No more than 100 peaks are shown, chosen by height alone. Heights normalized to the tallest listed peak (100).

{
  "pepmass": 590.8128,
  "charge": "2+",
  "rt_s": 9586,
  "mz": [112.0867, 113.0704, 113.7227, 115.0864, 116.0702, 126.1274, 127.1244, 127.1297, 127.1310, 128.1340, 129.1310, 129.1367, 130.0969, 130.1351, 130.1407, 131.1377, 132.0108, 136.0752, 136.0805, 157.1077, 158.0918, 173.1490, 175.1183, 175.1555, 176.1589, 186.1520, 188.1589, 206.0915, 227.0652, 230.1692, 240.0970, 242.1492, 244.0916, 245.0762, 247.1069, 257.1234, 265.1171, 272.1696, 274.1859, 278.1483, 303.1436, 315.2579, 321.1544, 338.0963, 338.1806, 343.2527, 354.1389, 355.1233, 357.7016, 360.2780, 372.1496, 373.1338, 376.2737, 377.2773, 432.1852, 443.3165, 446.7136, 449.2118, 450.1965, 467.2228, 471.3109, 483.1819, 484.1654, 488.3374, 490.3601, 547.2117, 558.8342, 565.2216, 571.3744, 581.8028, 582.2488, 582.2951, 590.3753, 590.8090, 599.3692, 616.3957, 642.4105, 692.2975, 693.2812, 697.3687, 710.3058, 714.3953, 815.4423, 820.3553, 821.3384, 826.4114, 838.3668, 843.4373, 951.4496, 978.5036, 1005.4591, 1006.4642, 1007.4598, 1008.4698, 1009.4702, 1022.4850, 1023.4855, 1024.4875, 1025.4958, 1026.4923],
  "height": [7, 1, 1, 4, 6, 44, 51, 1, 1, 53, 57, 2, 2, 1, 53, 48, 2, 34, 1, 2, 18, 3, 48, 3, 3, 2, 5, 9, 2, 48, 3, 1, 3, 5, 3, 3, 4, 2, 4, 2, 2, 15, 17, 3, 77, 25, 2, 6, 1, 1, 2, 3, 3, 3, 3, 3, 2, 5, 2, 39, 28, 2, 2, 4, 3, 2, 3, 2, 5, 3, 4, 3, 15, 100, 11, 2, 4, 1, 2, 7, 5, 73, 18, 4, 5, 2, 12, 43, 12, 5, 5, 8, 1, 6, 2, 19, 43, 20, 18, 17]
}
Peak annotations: parent++ at 590.8090; y2 at 338.1806; b4 at 714.3953; reporter ion at 129.1310; reporter ion at 128.1340; reporter ion at 130.1407; reporter ion at 127.1244; intact tag at 230.1692; reporter ion at 131.1377; y1 at 175.1183; reporter ion at 126.1274; b5 at 843.4373; y3 at 467.2228; imm. Y at 136.0752; b2 at 471.3109; b1 at 343.2527; y1-NH3 at 158.0918; a5 at 815.4423; y2-NH3 at 321.1544; a1 at 315.2579; y6 at 838.3668; b3 at 599.3692; imm. R-NH3 at 112.0867; b4-NH3 at 697.3687; int QDE-H2O at 355.1233; int DE at 245.0762; y3-H2O at 449.2118; y5 at 710.3058; a3 at 571.3744; y6-NH3 at 821.3384; y6-H2O at 820.3553; y4 at 582.2488; a2 at 443.3165; int QQ at 257.1234; int QD at 244.0916; parent-NH3++ at 582.2951; parent-H2O++ at 581.8028; int QDE at 373.1338; y3-NH3 at 450.1965; b5-NH3 at 826.4114; int QQD at 372.1496; y5-NH3 at 693.2812; reporter ion at 129.1367; int DE-H2O at 227.0652; y1-H2O at 157.1077; y4-NH3 at 565.2216; reporter ion at 127.1297; reporter ion at 130.1351; reporter ion at 127.1310; y5-H2O at 692.2975
Interpretation: (+229.16)-LQQDEYR (confidence 99%)
Monoisotopic mass: 1179.6087 Da; Error: +2.0 ppm; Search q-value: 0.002; Protein match: Dynein regulatory complex subunit 4 (DRC4, Q7XJ96); Residues: 125-131; Species: Chlamydomonas reinhardtii; Measured neutral mass: 1179.611 Da

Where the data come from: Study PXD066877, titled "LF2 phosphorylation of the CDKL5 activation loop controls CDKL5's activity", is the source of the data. Sample organism: Chlamydomonas reinhardtii. Sample conditions: method: TMT 6-plex, Q Exactive Plus. Enzyme used for proteolysis: trypsin. These are HCD spectra.